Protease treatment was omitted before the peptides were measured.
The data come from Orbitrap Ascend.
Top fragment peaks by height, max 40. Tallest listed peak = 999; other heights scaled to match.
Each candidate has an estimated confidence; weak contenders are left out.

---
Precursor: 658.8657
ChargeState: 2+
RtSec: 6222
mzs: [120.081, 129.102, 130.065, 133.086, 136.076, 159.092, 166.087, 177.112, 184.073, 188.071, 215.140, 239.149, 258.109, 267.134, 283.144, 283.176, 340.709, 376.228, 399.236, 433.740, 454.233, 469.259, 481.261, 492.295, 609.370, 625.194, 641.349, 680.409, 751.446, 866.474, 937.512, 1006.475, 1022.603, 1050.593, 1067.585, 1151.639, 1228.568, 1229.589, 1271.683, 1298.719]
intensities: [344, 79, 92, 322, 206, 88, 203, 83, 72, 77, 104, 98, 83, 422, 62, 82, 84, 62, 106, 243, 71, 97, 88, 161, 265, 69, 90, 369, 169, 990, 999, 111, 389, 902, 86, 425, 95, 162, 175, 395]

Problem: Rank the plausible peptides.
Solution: {"RELPLAADALTF": 0.99}

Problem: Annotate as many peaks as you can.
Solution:
120.081 → Imm-F
166.087 → y1
215.140 → internal LT
258.109 → internal AAD
267.134 → y2
340.709 → b6^2
376.228 → b7^2
399.236 → b3
433.740 → b8^2
469.259 → b9^2
609.370 → b5
680.409 → b6
751.446 → b7
866.474 → b8
937.512 → b9
1022.603 → a10
1050.593 → b10
1151.639 → b11

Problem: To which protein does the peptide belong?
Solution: Plakophilin-3 (PKP3, Q9Y446), residues 578 to 589.